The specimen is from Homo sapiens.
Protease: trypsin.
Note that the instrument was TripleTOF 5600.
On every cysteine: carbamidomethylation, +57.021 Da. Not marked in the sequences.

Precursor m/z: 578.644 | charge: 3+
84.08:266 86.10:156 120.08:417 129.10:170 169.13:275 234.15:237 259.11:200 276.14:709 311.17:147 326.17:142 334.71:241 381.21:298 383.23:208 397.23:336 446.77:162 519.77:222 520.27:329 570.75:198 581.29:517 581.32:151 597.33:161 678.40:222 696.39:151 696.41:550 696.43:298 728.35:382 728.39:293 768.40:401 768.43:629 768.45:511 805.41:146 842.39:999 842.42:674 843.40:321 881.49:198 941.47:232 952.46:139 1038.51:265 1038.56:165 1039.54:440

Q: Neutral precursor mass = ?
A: From (m/z − 1.00728) × 3 we get 1732.910 Da.

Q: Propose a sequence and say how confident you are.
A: KKNPEVPVNFAEFSK (high)

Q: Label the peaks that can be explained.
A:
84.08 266 immonium K-NH3
86.10 156 ?
120.08 417 immonium F
129.10 170 b2²⁺
169.13 275 ?
234.15 237 y2
259.11 200 ?
276.14 709 ?
311.17 147 internal PVN
326.17 142 ?
334.71 241 ?
381.21 298 y3
383.23 208 ?
397.23 336 b7²⁺
446.77 162 b8²⁺
519.77 222 y9²⁺
520.27 329 ?
570.75 198 ?
581.29 517 y5
581.32 151 ?
597.33 161 b5
678.40 222 b6-H2O
696.39 151 ?
696.41 550 b6
696.43 298 ?
728.35 382 y6
728.39 293 ?
768.40 401 ?
768.43 629 ?
768.45 511 ?
805.41 146 ?
842.39 999 ?
842.42 674 y7
843.40 321 ?
881.49 198 ?
941.47 232 y8
952.46 139 ?
1038.51 265 y9
1038.56 165 ?
1039.54 440 ?